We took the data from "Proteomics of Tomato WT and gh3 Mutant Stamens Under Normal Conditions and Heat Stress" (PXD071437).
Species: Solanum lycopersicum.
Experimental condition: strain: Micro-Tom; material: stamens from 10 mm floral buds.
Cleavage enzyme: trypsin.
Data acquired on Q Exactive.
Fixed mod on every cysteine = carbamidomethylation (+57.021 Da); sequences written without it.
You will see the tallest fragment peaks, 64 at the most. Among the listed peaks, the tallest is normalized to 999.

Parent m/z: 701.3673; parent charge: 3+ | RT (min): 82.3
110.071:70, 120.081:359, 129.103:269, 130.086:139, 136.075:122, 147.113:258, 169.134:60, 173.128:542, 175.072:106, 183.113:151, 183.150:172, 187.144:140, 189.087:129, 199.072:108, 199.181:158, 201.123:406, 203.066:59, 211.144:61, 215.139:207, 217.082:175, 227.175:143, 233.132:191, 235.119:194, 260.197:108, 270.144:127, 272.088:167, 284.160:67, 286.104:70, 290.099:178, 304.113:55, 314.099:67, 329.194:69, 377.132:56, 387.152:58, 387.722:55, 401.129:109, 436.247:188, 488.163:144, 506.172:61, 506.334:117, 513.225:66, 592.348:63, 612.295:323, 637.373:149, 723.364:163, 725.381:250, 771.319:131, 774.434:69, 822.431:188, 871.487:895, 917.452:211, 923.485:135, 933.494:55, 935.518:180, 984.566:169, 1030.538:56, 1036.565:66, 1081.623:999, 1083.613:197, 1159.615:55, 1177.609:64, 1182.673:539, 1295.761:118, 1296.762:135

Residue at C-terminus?
Lysine (K)

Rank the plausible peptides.
ISSDSESTITPLPHMFVIK
Confidence in the match: confident, 99%

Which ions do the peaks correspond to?
m/z 147.113: y1+
m/z 260.197: y2+
m/z 506.334: y4+
m/z 637.373: y5+
m/z 774.434: y6+
m/z 387.722: y6++
m/z 871.487: y7+
m/z 436.247: y7++
m/z 984.566: y8+
m/z 1081.623: y9+
m/z 1182.673: y10+
m/z 1295.761: y11+
m/z 201.123: b2+
m/z 129.103: y1-H2O+
m/z 130.086: y1-NH3+
m/z 183.113: b2-H2O+
m/z 270.144: b3-H2O+
m/z 173.128: a2+
m/z 175.072: int. SS
m/z 183.150: int. PL-CO
m/z 187.144: int. TI-CO
m/z 189.087: int. ST
m/z 199.072: int. SE-H2O
m/z 203.066: int. SD
m/z 211.144: int. PL
m/z 215.139: int. TI
m/z 217.082: int. SE
m/z 235.119: int. PH
m/z 272.088: int. SSD-H2O
m/z 286.104: int. SES-H2O
m/z 290.099: int. SSD
m/z 304.113: int. SES
m/z 377.132: int. SSDS
m/z 513.225: int. PHMF
m/z 612.295: int. PHMFV
m/z 723.364: int. PLPHMF
m/z 725.381: int. PHMFVI
m/z 110.071: imm. H
m/z 120.081: imm. F
m/z 1296.762: y11+ M+1

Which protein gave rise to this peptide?
Succinate dehydrogenase [ubiquinone] iron-sulfur subunit, mitochondrial (LOC100736507, D2KQI9), residues 120 to 138.

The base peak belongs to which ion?
The peak at m/z 1081.623 is y9+: the last 9 residues (PLPHMFVIK), charge 1+.

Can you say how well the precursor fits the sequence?
m/z calculated: 701.3661. Resulting error: +1.7 ppm.

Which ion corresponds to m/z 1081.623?
The ion y9+ accounts for m/z 1081.623: the last 9 residues (PLPHMFVIK), charge 1+.